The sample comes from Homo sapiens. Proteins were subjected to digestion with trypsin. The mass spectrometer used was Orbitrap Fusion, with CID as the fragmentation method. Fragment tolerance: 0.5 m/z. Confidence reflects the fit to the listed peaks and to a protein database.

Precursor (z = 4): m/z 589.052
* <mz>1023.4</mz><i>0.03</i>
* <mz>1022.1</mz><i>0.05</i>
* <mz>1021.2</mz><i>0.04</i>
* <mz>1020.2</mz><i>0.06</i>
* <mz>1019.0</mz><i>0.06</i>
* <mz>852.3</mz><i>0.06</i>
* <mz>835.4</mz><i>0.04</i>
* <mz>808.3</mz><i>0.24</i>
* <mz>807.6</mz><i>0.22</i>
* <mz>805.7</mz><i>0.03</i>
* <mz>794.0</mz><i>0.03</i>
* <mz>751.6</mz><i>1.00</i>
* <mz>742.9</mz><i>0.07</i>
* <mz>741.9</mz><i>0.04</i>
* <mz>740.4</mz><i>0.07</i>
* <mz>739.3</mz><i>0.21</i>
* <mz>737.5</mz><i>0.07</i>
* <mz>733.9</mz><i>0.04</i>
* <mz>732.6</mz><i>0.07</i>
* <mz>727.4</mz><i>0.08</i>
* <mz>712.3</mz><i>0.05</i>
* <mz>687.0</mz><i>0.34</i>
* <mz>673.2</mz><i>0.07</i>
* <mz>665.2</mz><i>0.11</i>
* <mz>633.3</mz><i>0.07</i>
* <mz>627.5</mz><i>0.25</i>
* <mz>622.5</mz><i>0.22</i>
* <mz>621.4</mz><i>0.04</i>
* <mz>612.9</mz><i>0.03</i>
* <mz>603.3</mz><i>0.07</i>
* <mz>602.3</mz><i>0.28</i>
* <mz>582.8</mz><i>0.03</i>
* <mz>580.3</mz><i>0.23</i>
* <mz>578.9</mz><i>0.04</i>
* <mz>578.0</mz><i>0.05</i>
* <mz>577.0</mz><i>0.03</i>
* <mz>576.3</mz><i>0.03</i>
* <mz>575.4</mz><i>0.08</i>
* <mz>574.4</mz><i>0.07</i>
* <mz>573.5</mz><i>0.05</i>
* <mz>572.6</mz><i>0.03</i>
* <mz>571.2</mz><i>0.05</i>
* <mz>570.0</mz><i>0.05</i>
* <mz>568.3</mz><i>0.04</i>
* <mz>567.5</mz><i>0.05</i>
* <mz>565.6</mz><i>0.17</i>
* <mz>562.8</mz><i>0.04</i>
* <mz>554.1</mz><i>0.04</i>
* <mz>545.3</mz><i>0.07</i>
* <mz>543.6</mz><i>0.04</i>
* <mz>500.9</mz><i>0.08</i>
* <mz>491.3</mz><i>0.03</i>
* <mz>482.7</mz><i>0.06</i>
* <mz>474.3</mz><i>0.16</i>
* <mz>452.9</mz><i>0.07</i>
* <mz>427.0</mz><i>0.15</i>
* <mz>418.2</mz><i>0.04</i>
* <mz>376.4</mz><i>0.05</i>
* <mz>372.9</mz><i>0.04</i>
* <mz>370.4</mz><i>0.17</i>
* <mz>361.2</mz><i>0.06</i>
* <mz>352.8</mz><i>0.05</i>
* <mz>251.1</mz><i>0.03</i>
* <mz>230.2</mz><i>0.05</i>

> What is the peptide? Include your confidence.
(tmt)-TRQEQGAENEELHQLWR
Conf.: 99%

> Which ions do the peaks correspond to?
361.2 y2, 370.4 y5(2+), 427.0 y6(2+), 474.3 y3, 565.6 b8(2+), 580.3 y14(3+), 602.3 y4, 603.3 y4 13C, 612.9 y9(2+), 622.5 b9(2+), 627.5 b14(3+), 665.2 b15(3+), 687.0 b10(2+), 739.3 y5, 740.4 y5 13C, 751.6 b11(2+), 808.3 b12(2+), 852.3 y6

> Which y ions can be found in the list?
y2, y3, y4, y5, y6, y9 and y14.

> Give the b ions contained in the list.
b8, b9, b10, b11, b12, b14 and b15.

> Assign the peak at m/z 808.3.
The peak at m/z 808.3 comes from b12(2+), that is, the first 12 residues (TRQEQGAENEEL), charge 2+.